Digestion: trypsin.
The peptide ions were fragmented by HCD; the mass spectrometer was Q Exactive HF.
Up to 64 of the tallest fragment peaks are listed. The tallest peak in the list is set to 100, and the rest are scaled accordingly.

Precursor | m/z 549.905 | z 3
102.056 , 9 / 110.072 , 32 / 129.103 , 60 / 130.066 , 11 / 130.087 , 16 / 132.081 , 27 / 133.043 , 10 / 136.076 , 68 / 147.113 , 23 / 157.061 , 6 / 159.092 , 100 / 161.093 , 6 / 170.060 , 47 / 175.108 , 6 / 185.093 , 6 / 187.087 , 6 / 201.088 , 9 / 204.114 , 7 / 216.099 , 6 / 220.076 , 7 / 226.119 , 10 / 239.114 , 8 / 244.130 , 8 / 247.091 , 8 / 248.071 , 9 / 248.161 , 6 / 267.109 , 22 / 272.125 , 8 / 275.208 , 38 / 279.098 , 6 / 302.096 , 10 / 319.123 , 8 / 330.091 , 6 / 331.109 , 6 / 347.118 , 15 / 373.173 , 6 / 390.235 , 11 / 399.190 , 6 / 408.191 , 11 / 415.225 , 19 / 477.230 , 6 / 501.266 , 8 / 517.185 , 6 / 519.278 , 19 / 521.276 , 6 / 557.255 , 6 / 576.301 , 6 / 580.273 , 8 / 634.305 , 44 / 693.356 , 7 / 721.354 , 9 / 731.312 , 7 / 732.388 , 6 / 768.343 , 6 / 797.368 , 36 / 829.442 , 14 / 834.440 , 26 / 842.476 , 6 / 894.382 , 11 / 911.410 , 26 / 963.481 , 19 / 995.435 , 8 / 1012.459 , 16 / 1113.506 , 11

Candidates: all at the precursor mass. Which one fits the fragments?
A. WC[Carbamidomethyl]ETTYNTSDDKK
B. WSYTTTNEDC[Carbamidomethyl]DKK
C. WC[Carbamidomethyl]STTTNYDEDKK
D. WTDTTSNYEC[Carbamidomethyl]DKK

WC[Carbamidomethyl]STTTNYDEDKK, candidate C.

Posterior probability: 0.99
Peak identities: 102.056 [imm. E]; 129.103 [y1-18]; 130.087 [y1-17]; 133.043 [imm. C(cam)]; 136.076 [imm. Y]; 147.113 [y1]; 159.092 [imm. W]; 216.099 [internal TN]; 220.076 [internal C[Carbamidomethyl]S-28]; 244.130 [internal DK]; 248.071 [internal C[Carbamidomethyl]S]; 275.208 [y2]; 279.098 [internal YD]; 319.123 [a2]; 347.118 [b2]; 373.173 [internal EDK]; 390.235 [y3]; 399.190 [y6^2+]; 501.266 [y4-18]; 517.185 [b4-18]; 519.278 [y4]; 557.255 [y9^2+]; 634.305 [y5]; 731.312 [y12^2+]; 797.368 [y6]; 894.382 [y7-17]; 911.410 [y7]; 995.435 [y8-17]; 1012.459 [y8]; 1113.506 [y9]